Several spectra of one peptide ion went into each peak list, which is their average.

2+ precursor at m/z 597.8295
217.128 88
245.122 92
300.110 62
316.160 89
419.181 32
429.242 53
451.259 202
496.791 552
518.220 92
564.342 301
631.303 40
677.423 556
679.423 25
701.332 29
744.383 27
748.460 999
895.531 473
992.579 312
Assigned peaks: 451.259 [y3 +YIR], 564.342 [y4 +I], 677.423 [y5 +L], 748.460 [y6 +A], 895.531 [y7 +F], 992.579 [y8 +P], 496.791 [y8++], 300.110 [b3 +SDP], 518.220 [b5 +FA], 631.303 [b6 +L], 744.383 [b7 +I], 217.128 [int PF-CO], 245.122 [int PF], 316.160 [int PFA], 429.242 [int PFAL]
Proposed sequence: SDPFALIYIR
Probability correct: 0.99
Modifications: none
Chemical formula: C57H87N13O15
Stretches of unproven order: S1-D2, Y8-R10

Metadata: The sample under study is from Zea mays. These are CID spectra.